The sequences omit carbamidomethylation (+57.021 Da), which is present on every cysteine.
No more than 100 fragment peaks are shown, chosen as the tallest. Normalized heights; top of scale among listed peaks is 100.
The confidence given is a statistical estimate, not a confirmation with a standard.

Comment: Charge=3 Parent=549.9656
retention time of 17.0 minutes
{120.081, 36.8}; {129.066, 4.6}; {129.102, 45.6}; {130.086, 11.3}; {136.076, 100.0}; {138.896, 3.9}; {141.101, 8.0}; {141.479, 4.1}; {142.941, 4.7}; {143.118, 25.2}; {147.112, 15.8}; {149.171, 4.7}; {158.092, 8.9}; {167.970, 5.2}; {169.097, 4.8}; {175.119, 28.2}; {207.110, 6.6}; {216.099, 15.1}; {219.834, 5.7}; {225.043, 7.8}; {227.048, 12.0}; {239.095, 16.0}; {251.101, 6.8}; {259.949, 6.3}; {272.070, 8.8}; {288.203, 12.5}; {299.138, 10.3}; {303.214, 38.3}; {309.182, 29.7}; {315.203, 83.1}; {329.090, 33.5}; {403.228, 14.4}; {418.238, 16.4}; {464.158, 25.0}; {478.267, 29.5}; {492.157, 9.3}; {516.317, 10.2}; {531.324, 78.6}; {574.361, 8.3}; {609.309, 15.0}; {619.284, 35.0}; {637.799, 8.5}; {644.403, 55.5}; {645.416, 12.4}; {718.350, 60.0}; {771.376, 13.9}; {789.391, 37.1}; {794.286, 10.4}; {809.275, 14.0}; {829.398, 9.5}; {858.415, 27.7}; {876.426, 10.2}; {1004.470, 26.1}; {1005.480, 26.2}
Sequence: DYRPSVASQILDRK (prob. 0.99)
Calculated monoisotopic mass: 1646.8740 Da; Error: +0.6 ppm; Intensity explained: 54%; Backbone bonds with an ion: 9 of 13; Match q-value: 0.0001; Precursor neutral mass: 1646.875 Da; Residues whose order the peaks leave open: D1-S5
Ion assignments: [(147.11, "y1"), (303.21, "y2"), (418.24, "y3"), (531.32, "y4"), (644.40, "y5"), (619.28, "b5"), (718.35, "b6"), (789.39, "b7"), (876.43, "b8"), (1004.47, "b9"), (129.10, "y1-H2O"), (130.09, "y1-NH3"), (771.38, "b7-H2O"), (858.42, "b8-H2O"), (251.10, "a2"), (216.10, "internal SQ"), (136.08, "imm Y"), (1005.48, "b9 isotope")]

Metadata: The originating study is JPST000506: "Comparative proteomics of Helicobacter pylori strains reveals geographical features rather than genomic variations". The sample: organism: Helicobacter pylori. Protein digestion was performed with trypsin.